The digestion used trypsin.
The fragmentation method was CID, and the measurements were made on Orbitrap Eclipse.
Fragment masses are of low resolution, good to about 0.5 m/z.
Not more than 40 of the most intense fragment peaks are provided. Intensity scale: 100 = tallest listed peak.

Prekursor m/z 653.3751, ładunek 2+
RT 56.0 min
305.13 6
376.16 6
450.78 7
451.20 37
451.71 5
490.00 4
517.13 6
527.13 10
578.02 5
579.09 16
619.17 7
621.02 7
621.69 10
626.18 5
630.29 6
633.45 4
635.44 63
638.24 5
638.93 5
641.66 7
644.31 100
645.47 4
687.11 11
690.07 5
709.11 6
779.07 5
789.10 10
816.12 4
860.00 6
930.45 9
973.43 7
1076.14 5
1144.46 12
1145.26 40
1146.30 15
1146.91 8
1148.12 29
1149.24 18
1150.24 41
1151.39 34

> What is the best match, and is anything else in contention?
[TMTpro]-ANEAVALSAR
Conf.: secure, 99%

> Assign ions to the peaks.
644.31: precursor-H2O(2+), 687.11: y_7, 789.10: b_5, 930.45: y_9, 973.43: b_7, 619.17: b_3, 376.16: b_1, 517.13: y_5, 690.07: b_4, 816.12: y_8, 490.00: b_2

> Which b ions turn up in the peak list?
b1, b2, b3, b4, b5 and b7.

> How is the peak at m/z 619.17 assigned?
That's b_3 at m/z 619.17, in other words the first 3 residues (ANE), charge 1+.

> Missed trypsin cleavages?
It has none.